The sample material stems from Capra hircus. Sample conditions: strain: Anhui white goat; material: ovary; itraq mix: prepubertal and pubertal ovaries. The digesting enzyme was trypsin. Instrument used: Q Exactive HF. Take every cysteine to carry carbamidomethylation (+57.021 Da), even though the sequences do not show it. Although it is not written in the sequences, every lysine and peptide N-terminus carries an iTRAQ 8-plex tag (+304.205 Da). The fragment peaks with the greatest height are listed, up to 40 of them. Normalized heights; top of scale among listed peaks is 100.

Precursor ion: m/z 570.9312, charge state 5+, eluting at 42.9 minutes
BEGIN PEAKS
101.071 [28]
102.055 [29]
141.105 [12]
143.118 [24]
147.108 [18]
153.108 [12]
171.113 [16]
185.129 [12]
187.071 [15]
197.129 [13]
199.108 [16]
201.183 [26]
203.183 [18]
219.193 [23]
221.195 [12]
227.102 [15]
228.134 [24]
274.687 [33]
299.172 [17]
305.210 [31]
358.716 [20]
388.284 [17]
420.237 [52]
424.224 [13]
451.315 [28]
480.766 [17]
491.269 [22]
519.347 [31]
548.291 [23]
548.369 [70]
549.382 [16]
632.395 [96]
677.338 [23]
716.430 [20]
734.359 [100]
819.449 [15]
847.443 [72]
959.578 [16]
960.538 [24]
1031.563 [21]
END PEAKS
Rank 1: DAGEGLLAVQITDPEGKPK (0.99)
PTMs: only the fixed ones
Formula: C105[13C]21H212N31[15N]3O39
Intensity explained: 77%
Cleavages seen: 12 of 18
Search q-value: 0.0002
Measured neutral mass: 2849.620 Da
Residues whose order the peaks leave open: V9-D13, P14-E15, G16-K17
Fragment annotation: 101.071: immonium Q | 102.055: immonium E | 143.118: GL-CO internal | 171.113: GL internal | 185.129: LA internal | 187.071: GE internal | 199.108: PE-CO internal | 227.102: PE internal | 228.134: VQ internal | 274.687: y2++ | 299.172: AVQ internal | 305.210: tag ion | 420.237: b1 | 451.315: y1 | 491.269: b2 | 519.347: y4++ | 548.291: b3 | 548.369: y2 | 632.395: y6++ | 677.338: b4 | 734.359: b5 | 819.449: a6 | 847.443: b6 | 960.538: b7 | 1031.563: b8